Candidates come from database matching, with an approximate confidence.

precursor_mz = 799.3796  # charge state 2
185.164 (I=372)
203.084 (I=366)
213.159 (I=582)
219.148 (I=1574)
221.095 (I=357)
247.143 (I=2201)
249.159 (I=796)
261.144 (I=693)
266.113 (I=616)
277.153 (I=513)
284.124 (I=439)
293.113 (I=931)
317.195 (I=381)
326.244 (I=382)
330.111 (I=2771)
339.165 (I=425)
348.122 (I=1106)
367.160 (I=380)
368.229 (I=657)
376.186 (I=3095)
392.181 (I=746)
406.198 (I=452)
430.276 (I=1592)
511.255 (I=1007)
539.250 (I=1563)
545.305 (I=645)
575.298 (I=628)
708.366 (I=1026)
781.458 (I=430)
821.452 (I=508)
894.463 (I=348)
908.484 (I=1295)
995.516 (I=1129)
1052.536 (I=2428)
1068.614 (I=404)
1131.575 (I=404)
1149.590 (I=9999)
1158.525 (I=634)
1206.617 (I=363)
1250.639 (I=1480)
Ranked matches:
* EAM(+15.99)TPGSSLYDLAAR | 99%
PTMs: oxidation on M3
Elemental formula: C67H108N18O25S
Precursor error: -0.5 ppm
Share of listed intensity explained: 64%
Backbone bonds with an ion: 10 of 14
Protein match: DNA helicase, putative (CT1622, Q8KC08)
Protein positions: 1153-1167
Observed mass: 1596.745 Da
Stretches of unproven order: E1-M3, A13-R15
Peak assignments: internal-LY-CO at 249.159; internal-LY at 277.153; b3-CH4SO at 284.124; y3 at 317.195; b3-H2O at 330.111; b3 at 348.122; internal-LYD at 392.181; y4 at 430.276; b6-CH4SO at 539.250; y5 at 545.305; y11^2 at 575.298; y6 at 708.366; y7 at 821.452; y8 at 908.484; y9 at 995.516; y10 at 1052.536; y11-H2O at 1131.575; y11 at 1149.590; y12 at 1250.639

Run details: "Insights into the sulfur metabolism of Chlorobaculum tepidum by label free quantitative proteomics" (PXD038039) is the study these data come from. Organism of origin: Chlorobaculum tepidum TLS. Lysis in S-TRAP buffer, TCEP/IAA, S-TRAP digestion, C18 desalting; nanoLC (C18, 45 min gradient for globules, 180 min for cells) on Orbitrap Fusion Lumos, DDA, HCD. Recorded for this sample: material: extracellular sulfur globules; time: 40 hours post incubation. The digestion used trypsin. The spectra were recorded with HCD fragmentation.